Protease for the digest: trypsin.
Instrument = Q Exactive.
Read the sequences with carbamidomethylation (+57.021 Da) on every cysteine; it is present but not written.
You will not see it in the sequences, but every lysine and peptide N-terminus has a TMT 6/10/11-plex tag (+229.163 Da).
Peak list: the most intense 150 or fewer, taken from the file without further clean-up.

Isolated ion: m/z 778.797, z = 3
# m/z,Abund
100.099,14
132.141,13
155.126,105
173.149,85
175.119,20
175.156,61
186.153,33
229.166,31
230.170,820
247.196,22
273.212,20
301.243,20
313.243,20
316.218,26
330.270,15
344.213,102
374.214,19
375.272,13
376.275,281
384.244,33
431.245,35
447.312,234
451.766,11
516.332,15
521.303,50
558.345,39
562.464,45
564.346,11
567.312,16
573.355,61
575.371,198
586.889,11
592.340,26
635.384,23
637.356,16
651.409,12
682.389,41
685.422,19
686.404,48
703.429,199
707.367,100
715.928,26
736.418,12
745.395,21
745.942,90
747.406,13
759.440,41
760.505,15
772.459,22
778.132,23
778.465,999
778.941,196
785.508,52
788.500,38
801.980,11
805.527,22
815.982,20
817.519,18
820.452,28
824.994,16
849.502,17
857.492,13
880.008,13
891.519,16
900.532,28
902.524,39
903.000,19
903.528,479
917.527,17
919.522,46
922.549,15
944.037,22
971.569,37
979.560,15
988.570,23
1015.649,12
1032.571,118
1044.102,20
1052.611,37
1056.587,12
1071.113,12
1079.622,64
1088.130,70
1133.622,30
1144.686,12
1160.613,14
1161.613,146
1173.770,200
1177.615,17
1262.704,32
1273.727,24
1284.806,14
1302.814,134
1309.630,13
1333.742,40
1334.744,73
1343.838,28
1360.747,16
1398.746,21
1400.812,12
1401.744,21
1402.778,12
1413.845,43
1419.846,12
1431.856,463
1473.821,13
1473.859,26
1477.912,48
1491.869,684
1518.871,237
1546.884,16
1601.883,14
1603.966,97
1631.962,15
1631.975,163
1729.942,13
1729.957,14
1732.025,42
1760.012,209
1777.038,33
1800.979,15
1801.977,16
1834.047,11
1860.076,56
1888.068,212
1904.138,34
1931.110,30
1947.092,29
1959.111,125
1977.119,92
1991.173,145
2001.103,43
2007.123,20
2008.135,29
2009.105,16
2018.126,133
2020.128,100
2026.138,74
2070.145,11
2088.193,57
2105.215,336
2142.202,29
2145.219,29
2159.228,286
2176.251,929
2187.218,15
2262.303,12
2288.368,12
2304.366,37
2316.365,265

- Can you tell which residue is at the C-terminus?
  K (lysine).

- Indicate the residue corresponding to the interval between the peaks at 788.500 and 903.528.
  They sit 115.028 apart, and that matches aspartate (D) (residue mass 115.027).

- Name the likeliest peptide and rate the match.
  NSKDEEKLQQAK - 99%

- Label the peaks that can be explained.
    376.275 y1
  447.312 y2
  575.371 y3
  703.429 y4
  1173.770 y6
  1302.814 y7
  1431.856 y8
  1546.884 y9
  1904.138 y10
  635.384 y10^3
  1991.173 y11
  344.213 b1
  431.245 b2
  788.500 b3
  903.528 b4
  1032.571 b5
  1161.613 b6
  1518.871 b7
  1631.962 b8
  1760.012 b9
  1888.068 b10
  1959.111 b11
  558.345 y3-17
  685.422 y4-18
  686.404 y4-17
  1284.806 y7-18
  1413.845 y8-18
  316.218 a1
  760.505 a3
  1133.622 a6
  1603.966 a8
  1732.025 a9
  1860.076 a10
  1931.110 a11
  230.170 intact tag